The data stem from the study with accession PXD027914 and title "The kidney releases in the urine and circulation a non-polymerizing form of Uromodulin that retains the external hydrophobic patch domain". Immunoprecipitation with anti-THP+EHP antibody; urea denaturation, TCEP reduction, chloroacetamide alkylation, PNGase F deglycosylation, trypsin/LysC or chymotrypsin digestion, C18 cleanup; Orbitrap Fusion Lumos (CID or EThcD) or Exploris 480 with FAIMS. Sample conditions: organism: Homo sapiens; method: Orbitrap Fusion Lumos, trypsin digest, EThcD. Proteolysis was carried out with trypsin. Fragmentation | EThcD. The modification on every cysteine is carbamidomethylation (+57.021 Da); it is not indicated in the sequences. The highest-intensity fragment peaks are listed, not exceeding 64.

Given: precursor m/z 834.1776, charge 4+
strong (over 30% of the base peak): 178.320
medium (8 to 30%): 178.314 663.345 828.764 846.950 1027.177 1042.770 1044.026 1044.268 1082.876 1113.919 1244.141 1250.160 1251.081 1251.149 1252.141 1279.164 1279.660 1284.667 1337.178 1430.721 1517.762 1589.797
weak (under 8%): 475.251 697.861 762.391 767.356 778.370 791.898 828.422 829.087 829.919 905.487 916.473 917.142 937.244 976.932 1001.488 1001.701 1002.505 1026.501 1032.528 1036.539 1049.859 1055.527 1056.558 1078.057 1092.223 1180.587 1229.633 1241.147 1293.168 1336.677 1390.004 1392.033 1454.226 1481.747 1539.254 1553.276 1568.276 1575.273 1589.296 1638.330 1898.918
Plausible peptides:
* AVADTEYSVLNDVFTGPTLIAFSKDHPGAAAR | probable, 90%
Theoretical neutral mass: 3332.6677 Da
Explained intensity: 29%
Bond coverage: 14 of 31
Measured neutral mass: 3332.681 Da
Order not shown by the fragments: A3-T5, V9-L10, D12-F14, G16-K24, H26-A29, A31-R32
Fragment annotation:
905.487,y18^2+
762.391,y22^3+
916.473,y26^3+
663.345,z7
778.370,z8
846.950,z17^2+
1078.057,z21^2+
1241.147,z24^2+
1284.667,z25^2+
1430.721,z27^2+
1049.859,z30^3+
1082.876,z31^3+
475.251,c5
767.356,c7
1180.587,c11
1279.164,c24^2+
1336.677,c25^2+
1517.762,c29^2+
1553.276,c30^2+
829.919,precursor-NH3^4+
1279.660,c24^2+ M+1
1337.178,c25^2+ M+1